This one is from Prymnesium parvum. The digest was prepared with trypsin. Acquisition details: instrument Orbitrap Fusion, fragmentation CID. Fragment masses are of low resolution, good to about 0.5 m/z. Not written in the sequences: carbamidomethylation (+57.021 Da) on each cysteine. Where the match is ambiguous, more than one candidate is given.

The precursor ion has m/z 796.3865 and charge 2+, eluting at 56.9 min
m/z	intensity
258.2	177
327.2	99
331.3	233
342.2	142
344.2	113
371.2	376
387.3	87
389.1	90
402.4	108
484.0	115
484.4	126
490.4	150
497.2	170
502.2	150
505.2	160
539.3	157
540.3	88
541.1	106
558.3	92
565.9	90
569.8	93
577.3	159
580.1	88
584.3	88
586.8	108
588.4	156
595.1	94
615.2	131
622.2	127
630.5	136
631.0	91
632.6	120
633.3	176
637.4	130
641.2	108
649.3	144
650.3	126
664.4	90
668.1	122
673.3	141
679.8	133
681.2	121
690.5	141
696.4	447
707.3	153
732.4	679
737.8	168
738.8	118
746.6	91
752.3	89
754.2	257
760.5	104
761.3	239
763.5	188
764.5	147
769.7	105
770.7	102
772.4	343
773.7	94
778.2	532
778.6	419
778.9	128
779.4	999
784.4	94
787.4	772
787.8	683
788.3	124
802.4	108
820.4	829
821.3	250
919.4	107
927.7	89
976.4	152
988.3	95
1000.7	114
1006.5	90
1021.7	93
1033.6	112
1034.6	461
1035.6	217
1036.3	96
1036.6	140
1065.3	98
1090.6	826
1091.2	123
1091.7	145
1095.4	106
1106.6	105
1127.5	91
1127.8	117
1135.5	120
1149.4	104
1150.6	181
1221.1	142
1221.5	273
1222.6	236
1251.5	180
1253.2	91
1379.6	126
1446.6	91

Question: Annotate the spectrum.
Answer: 331.3 = y3 +PSK, 505.2 = y5 +SS, 649.3 = y7 +GS, 763.5 = y9 +GG, 820.4 = y10 +G, 919.4 = y11 +V, 976.4 = y12 +G, 1033.6 = y13 +G, 1090.6 = y14 +G, 1221.5 = y15 +M, 668.1 = y16++ +I, 696.4 = y17++ +G, 258.2 = b3 +SIG, 371.2 = b4 +I, 502.2 = b5 +M, 673.3 = b8 +GGG, 772.4 = b9 +V, 802.4 = y10-H2O, 484.4 = b5-H2O, 588.4 = a7, 787.4 = parent-H2O++, 821.3 = y10 13C, 1222.6 = y15 13C

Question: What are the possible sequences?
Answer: SIGIMGGGVGGGGSSSPSK
Posterior probability: 99%

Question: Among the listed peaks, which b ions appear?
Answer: b3, b4, b5, b8 and b9.